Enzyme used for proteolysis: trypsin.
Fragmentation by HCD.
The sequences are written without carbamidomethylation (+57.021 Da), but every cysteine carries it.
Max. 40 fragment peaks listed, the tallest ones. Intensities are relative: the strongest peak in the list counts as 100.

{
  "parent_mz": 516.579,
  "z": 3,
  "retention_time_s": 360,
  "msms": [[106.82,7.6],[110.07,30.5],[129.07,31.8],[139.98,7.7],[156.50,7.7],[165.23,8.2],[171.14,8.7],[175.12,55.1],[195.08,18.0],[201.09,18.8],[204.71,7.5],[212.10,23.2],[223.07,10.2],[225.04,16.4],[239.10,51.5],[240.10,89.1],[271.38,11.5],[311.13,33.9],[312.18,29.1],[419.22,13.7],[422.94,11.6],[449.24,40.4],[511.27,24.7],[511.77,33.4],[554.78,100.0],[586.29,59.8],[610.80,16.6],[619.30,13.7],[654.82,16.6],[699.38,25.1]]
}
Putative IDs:
1. [Gln->pyro-Glu]-QQAESGQHIHHHR (99%)
Modifications: cyclisation to pyroglutamate on the N-terminus
Molecular formula: C64H94N26O20
Calculated mass: 1546.7138 Da
Explained intensity: 69%
Bonds covered: 9 of 12
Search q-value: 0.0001
Order not shown by the fragments: Q1-Q2, G6-H8
Identified fragments:
554.78: y9^2+
240.10: b2
586.29: y4
175.12: y1
449.24: y3
311.13: b3
110.07: immonium H
312.18: y2
699.38: y5
511.27: y8^2+
212.10: a2
201.09: int AE
654.82: y11^2+
619.30: y10^2+
223.07: b2-NH3